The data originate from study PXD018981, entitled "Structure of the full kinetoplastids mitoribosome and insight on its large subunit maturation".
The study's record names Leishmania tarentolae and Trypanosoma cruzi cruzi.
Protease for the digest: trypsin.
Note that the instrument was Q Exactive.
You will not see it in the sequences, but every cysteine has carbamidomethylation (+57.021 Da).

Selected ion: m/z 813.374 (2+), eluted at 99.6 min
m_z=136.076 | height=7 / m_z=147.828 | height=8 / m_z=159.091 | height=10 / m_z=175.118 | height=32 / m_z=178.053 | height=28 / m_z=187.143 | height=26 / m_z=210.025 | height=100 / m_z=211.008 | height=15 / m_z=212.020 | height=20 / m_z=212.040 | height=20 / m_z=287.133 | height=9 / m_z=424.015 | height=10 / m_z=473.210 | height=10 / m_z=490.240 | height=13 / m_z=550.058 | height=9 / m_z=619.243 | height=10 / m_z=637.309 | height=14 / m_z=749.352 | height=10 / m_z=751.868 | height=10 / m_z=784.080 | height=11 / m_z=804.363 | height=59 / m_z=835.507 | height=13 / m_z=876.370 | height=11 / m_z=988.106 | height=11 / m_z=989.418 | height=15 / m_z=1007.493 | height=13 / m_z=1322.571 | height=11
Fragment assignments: imm. W = 159.091; y1 = 175.118; y2-NH3 = 287.133; y3-NH3 = 473.210; y3 = 490.240; b5 = 619.243; y4 = 637.309; p-H2O^2 = 804.363; b8 = 989.418; y7 = 1007.493; b10 = 1322.571
Peptide: EMSRDEQLFWER
Confidence in the match: 90%
Alternatives: n/a
Mods: none | Elemental formula: C70H104N20O23S | Matched intensity: 39% | Cleavages seen: 5 of 11 | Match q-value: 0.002 | Neutral mass: 1624.733 Da | Order not fixed by the main ion series: E1-D5, E6-L8